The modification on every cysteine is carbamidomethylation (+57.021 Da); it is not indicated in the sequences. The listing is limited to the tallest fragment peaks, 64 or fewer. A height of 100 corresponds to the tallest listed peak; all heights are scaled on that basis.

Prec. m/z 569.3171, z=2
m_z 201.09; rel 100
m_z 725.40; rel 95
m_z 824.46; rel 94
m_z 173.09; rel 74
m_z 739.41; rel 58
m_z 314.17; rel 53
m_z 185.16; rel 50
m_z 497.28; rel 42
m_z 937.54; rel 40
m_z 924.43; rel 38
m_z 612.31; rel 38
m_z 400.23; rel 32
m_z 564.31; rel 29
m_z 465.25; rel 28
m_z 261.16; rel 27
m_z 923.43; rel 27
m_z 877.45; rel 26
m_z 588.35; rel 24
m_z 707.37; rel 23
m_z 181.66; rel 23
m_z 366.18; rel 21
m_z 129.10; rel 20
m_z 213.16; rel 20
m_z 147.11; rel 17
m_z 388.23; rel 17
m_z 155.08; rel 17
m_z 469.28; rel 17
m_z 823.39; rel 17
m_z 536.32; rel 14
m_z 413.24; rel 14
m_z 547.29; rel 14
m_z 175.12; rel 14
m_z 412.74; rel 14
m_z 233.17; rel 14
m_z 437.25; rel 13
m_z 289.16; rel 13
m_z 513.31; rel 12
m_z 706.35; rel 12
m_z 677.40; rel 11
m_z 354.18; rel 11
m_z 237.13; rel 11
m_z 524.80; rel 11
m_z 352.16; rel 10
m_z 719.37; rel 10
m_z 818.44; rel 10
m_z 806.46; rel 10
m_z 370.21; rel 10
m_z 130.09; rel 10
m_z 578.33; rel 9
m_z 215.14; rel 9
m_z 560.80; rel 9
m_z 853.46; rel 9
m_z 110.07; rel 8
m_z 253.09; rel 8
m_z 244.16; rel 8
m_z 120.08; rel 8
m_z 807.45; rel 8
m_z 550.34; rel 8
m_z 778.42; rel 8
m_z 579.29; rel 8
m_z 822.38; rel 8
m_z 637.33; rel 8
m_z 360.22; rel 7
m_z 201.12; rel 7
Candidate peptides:
1. AEIVLDHVNK, probability 0.99
Monoisotopic mass: 1136.6190 Da
Bond coverage: 8 of 9
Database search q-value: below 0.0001
Taxon: Mycobacterium tuberculosis
Assigned peaks: imm. H at 110.07, y1-18 at 129.10, y1-17 at 130.09, y1 at 147.11, a2 at 173.09, internal IV-28 at 185.16, b2 at 201.09, internal IV at 213.16, internal HV at 237.13, internal DH at 253.09, y2 at 261.16, b3 at 314.17, internal DHV at 352.16, y3 at 360.22, internal LDH at 366.18, y7^2+ at 412.74, b4 at 413.24, internal VLDH at 465.25, y8^2+ at 469.28, y4 at 497.28, y9-18^2+ at 524.80, y5 at 612.31, y6 at 725.40, y7-18 at 806.46, y7 at 824.46, y8 at 937.54

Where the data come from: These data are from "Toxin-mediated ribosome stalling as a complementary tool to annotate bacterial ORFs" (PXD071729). Material from Mycobacterium tuberculosis H37Rv was analysed. Enzyme used for proteolysis: trypsin. Tandem mass spectra were obtained on Orbitrap Eclipse.